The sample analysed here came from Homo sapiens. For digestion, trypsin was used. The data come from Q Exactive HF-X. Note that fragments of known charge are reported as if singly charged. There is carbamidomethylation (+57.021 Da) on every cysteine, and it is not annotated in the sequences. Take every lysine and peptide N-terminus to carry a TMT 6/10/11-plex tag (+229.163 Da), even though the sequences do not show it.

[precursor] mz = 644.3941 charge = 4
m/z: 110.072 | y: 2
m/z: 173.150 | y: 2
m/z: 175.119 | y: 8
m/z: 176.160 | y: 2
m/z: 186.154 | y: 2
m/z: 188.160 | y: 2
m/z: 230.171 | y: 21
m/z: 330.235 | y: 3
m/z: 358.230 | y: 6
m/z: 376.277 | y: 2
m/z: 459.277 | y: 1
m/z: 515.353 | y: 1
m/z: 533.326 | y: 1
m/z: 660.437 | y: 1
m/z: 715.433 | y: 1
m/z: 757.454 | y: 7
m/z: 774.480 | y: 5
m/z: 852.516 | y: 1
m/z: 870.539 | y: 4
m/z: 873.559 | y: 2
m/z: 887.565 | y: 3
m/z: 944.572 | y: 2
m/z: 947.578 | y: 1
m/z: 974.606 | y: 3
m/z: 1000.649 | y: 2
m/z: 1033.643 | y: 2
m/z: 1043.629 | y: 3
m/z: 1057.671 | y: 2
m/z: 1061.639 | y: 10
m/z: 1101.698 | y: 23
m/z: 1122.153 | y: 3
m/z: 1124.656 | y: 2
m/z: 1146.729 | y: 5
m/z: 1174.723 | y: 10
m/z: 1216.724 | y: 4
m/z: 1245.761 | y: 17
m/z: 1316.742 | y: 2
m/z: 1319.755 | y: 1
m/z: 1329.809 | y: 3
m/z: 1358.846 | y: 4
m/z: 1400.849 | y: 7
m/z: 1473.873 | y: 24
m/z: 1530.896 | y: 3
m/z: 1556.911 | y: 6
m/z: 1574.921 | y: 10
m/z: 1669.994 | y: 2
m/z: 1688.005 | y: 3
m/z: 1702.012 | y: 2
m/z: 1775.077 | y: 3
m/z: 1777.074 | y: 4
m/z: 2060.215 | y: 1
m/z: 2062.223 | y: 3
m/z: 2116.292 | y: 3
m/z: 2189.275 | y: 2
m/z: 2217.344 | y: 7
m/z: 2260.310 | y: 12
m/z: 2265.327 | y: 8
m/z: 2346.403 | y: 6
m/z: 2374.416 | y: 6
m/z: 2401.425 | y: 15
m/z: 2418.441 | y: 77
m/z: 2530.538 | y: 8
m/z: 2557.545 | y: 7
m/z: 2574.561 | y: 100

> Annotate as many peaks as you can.
175.12 y1; 660.44 y3; 774.48 y4; 887.57 y5; 1000.65 y6; 1101.70 y7; 1216.72 y8; 1329.81 y9; 1400.85 y10; 1702.01 y13; 2116.29 y15; 2217.34 y16; 358.23 b1; 459.28 b2; 873.56 b4; 974.61 b5; 1061.64 b6; 1174.72 b7; 1245.76 b8; 1358.85 b9; 1473.87 b10; 1574.92 b11; 1688.01 b12; 515.35 y2-NH3; 870.54 y5-NH3; 1043.63 b6-H2O; 1556.91 b11-H2O; 1669.99 b12-H2O; 330.24 a1; 1033.64 a6; 1146.73 a7; 2574.56 precursor; 230.17 tag ion

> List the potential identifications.
QTGKTSIAIDTIINQKR
Probability: 99%
Could also be: none